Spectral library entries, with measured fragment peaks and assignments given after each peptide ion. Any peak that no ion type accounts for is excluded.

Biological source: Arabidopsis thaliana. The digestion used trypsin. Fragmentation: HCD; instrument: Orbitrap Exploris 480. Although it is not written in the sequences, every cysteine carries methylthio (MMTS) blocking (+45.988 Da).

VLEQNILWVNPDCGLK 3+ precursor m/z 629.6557
<peaks>
129.103 : 106 "y1-H2O"
147.113 : 128 "y1"
159.092 : 1000 "immonium W"
185.166 : 184 "a2"
213.088 : 66 "PD internal"
213.161 : 111 "b2"
214.120 : 101 "VN internal"
258.110 : 77 "EQ internal"
300.170 : 69 "LW internal"
339.652 : 129 "y6^2"
419.107 : 98 "PDCG internal"
466.215 : 380 "y4"
485.238 : 110 "LEQN internal"
581.243 : 106 "y5"
584.310 : 210 "b5"
678.296 : 697 "y6"
697.393 : 232 "b6"
792.341 : 603 "y7"
810.477 : 142 "b7"
891.411 : 248 "y8"
1077.489 : 245 "y9"
</peaks>
Chance of being right: 0.99